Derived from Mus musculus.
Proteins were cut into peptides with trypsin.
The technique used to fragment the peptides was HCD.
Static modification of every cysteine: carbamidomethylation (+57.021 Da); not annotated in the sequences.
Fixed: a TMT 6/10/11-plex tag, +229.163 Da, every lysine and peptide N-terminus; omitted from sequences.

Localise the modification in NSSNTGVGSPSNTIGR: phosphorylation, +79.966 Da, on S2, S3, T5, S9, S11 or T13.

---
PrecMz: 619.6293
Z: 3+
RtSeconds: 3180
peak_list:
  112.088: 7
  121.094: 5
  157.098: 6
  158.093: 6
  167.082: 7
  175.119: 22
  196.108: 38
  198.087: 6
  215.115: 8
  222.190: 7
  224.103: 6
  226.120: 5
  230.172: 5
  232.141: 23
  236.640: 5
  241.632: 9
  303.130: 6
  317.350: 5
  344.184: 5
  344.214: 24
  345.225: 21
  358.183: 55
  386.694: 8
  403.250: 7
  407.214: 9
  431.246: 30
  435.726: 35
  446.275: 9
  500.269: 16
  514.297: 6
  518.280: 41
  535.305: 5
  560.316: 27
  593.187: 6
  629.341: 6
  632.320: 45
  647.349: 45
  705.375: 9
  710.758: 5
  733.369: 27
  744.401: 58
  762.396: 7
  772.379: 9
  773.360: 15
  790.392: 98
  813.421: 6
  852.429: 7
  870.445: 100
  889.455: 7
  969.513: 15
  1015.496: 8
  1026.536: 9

The fragment evidence, y6+ at 647.349 and y7+ at 744.401, agrees with S9 but not with S11. For b5+ at 733.369, b6+ at 790.392 and b7+ at 889.455, S9 gives a match and placement on T5 gives none. y5+ at 560.316, y6+ at 647.349 and y7+ at 744.401: consistent with S9, not with T13. The answer is S9, corresponding to NSSNTGVGS[+79.9663]PSNTIGR.

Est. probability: 99%
Assignments:
y1+ 175.119
y2+ 232.141
y3+ 345.225
y4+ 446.275
y5+ 560.316
y6+ 647.349
y7+ 744.401
b1+ 344.214
b2+ 431.246
b3+ 518.280
b4+ 632.320
b5+ 733.369
b6+ 790.392
b7+ 889.455
y1-NH3+ 158.093
y2-NH3+ 215.115
y6-H2O+ 629.341
y8-H3PO4+ 813.421
y8-H3PO4++ 407.214
y9-H3PO4+ 870.445
y9-H3PO4++ 435.726
y10-H3PO4+ 969.513
y11-H3PO4+ 1026.536
b3-H2O+ 500.269
b6-H2O+ 772.379
b6-NH3+ 773.360
b9-H3PO4+ 1015.496
a2+ 403.250
a5+ 705.375
a6+ 762.396
int. GV 157.098
int. SNT 303.130
imm. R-NH3 112.088
whole tag 230.172